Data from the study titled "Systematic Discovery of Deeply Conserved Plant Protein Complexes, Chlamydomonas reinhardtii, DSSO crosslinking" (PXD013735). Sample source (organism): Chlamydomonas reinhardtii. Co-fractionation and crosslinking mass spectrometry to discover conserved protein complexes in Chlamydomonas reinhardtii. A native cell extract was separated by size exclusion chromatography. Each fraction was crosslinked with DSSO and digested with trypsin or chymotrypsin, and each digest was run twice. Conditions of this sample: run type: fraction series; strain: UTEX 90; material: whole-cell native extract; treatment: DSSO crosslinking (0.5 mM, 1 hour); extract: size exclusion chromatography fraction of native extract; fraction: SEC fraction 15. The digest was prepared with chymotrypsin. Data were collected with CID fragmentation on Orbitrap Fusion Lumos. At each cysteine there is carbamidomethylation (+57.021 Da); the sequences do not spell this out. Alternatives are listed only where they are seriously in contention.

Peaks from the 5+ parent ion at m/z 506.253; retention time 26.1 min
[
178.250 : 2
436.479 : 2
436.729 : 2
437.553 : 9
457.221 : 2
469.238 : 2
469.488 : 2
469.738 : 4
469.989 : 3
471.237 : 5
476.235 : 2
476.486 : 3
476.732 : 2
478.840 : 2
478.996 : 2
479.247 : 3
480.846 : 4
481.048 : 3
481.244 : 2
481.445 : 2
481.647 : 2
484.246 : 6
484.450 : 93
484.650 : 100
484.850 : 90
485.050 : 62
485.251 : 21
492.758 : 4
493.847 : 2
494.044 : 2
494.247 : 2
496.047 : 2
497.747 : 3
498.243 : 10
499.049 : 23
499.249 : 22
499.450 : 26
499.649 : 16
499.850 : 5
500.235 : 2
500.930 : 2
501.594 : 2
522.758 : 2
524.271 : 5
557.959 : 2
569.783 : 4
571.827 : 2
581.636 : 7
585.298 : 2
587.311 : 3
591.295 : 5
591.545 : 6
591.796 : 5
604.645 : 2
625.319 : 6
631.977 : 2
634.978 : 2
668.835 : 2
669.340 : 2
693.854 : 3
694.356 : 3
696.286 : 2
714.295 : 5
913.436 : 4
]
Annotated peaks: 476.235 y8-H2O++; 476.732 y8-H2O++ isotope; 500.235 b8-NH3++; 524.271 y4; 557.959 b14+++; 581.636 b15+++; 585.298 y10++; 625.319 y5; 634.978 b16+++
Best match: MDRAKEERERGVTIACTTKEF, probable, 90%
Elemental formula: C104H175N33O36S2
Calculated monoisotopic mass: 2526.2319 Da
Matched intensity: 5%
Backbone bonds with an ion: 5 of 20
Neutral mass: 2526.229 Da